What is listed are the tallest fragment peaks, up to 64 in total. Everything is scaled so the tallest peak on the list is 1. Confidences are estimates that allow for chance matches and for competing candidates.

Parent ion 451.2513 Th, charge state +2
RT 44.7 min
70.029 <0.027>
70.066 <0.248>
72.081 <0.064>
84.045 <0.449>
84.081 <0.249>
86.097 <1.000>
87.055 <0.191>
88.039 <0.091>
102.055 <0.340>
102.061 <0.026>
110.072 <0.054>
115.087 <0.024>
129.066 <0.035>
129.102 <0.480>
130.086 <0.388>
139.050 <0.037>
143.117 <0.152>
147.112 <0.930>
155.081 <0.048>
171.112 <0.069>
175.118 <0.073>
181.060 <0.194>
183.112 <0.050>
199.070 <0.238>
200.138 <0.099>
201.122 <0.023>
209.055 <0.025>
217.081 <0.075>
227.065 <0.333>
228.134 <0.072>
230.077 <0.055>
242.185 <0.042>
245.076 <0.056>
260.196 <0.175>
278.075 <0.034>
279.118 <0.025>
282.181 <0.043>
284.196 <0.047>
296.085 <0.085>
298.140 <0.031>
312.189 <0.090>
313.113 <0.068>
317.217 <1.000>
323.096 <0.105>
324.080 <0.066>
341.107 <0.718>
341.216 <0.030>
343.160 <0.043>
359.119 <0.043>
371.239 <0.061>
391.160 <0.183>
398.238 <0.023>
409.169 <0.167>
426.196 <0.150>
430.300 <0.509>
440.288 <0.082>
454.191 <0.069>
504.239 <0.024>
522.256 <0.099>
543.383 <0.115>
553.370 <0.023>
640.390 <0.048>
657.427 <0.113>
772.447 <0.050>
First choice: EDNLLGLK (firm, 99%)
Formula: C39H68N10O14
Precursor error: -4.0 ppm
Backbone bonds with an ion: 7 of 7
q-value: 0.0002
Precursor neutral mass: 900.488 Da
Order not fixed by the main ion series: none
Peak labels: 84.045 Imm-E-H2O | 84.081 Imm-K-NH3 | 86.097 Imm-L/I | 87.055 Imm-N | 88.039 Imm-D | 102.055 a1 | 129.102 y1-H2O | 130.086 y1-NH3 | 143.117 internal-LG-CO | 147.112 y1 | 171.112 internal-LG | 200.138 internal-NL-CO | 217.081 a2 | 227.065 b2-H2O | 228.134 internal-NL | 230.077 internal-DN | 242.185 y2-H2O | 245.076 b2 | 260.196 y2 | 284.196 internal-LLG | 317.217 y3 | 341.107 b3-H2O | 341.216 internal-NLL | 343.160 internal-DNL | 359.119 b3 | 398.238 internal-NLLG | 430.300 y4 | 454.191 b4-H2O | 543.383 y5 | 657.427 y6 | 772.447 y7

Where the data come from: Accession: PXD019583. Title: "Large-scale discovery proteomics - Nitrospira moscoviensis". The sample analysed here came from Nitrospira moscoviensis. Sample conditions: run type: fraction series; strain: M-1; genome: NZ_CP011801.1; material: cells; medium: NOB mineral salts medium with nitrite; setting: membrane bioreactor, steady state; extract: soluble protein fraction, high pH reversed-phase fractionated; fraction: high pH fraction 2. Protease used: trypsin. The mass spectrometer used for acquisition was Q Exactive.